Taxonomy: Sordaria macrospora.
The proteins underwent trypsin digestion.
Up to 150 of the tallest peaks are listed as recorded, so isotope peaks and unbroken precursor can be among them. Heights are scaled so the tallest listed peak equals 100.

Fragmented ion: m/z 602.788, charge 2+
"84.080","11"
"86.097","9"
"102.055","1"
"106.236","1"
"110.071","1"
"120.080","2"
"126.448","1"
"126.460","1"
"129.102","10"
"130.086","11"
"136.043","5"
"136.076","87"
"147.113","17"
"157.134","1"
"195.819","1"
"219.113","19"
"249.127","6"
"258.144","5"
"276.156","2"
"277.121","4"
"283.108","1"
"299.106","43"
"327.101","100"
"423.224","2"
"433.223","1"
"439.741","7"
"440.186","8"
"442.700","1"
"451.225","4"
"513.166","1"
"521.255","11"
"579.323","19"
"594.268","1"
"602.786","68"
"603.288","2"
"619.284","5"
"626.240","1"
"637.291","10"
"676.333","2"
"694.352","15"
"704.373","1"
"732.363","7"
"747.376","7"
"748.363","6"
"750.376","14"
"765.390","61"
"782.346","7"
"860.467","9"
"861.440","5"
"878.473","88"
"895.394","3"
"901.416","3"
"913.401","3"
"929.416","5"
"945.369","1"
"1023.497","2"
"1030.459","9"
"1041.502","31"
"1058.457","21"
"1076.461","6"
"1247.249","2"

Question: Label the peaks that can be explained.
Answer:
84.080 imm(K-NH3)
86.097 imm(L/I)
102.055 imm(E)
120.080 imm(F)
129.102 y1-H2O
130.086 y1-NH3
136.076 imm(Y)
147.113 y1
249.127 internal-M[Dioxidation]I-CO
258.144 y2-H2O
276.156 y2
277.121 internal-M[Dioxidation]I
299.106 a2
327.101 b2
423.224 y3
433.223 internal-RFE
439.741 y7^2
440.186 b3
521.255 y8^2
579.323 y4
594.268 precursor-NH3^2
602.786 precursor^2
603.288 precursor^2 isotope
694.352 y5
747.376 y6-H2O
748.363 y6-NH3
765.390 y6
782.346 b6
860.467 y7-H2O
861.440 y7-NH3
878.473 y7
929.416 b7
1023.497 y8-H2O
1030.459 a8
1041.502 y8
1058.457 b8

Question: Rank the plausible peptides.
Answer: YM[Dioxidation]IADRFEK - 90%

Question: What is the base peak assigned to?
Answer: The signal at m/z 327.101 corresponds to b2, namely the first 2 residues (YM), charge 1+.

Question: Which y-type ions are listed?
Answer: y1, y2, y3, y4, y5, y6, y7 and y8.

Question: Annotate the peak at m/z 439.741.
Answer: Ion: y7^2. m/z: 439.741. Corresponds to the last 7 residues (IADRFEK), charge 2+.